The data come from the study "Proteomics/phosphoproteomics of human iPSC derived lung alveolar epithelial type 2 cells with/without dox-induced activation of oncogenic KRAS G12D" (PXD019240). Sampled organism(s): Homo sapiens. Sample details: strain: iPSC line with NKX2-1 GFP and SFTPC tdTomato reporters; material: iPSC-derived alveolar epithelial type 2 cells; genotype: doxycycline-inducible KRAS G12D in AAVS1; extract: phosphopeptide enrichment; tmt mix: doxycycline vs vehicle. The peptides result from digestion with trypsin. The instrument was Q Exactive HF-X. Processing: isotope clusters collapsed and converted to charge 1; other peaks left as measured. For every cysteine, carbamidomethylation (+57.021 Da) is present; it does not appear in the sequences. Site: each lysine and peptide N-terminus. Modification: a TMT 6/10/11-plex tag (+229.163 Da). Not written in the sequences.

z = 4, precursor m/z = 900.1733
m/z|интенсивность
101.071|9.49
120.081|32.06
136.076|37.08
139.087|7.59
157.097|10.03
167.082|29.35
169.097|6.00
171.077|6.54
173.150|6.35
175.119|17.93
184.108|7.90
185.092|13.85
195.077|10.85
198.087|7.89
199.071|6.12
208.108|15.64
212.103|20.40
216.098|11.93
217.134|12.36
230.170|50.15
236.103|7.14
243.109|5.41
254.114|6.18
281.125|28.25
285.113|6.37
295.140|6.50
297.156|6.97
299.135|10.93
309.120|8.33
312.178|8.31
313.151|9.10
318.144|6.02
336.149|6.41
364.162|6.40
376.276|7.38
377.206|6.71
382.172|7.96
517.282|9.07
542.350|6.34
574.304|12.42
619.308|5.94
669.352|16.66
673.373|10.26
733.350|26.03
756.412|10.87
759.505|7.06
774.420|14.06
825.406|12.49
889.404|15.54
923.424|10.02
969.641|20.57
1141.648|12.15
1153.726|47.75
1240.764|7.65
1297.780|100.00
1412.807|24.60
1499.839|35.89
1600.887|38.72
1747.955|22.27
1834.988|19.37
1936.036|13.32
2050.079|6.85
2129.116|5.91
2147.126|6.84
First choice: M(+15.99)QNNSS(+79.97)PSIS(+79.97)PNTSFTSDGSPSPLGGIKR
Conf.: uncertain
Next best: M(+15.99)QNNS(+79.97)SPSIS(+79.97)PNTSFTSDGSPSPLGGIKR (outside chance); M(+15.99)QNNSS(+79.97)PS(+79.97)ISPNTSFTSDGSPSPLGGIKR (outside chance)
Same sequence; the site is what is uncertain.
Observed mass: 3596.664 Da
Assigned peaks (best match): 101.071 (imm. Q); 120.081 (imm. F); 157.097 (internal-PS-CO); 167.082 (internal-PS-H2O); 175.119 (y1); 184.108 (internal-PN-CO); 185.092 (internal-PS); 198.087 (internal-NT-H2O); 212.103 (internal-PN); 216.098 (internal-NT); 230.170 (cleaved tag); 243.109 (internal-QN); 295.140 (internal-PNT-H2O); 313.151 (internal-PNT); 377.206 (b1); 619.308 (b3); 669.352 (b4-CH4SO); 733.350 (b4); 759.505 (y5); 889.404 (b6-H3PO4); 969.641 (y7); 1153.726 (y9); 1240.764 (y10); 1297.780 (y11); 1412.807 (y12); 1499.839 (y13); 1600.887 (y14); 1747.955 (y15); 1834.988 (y16); 1936.036 (y17); 2050.079 (y18); 2129.116 (y19-H2O); 2147.126 (y19)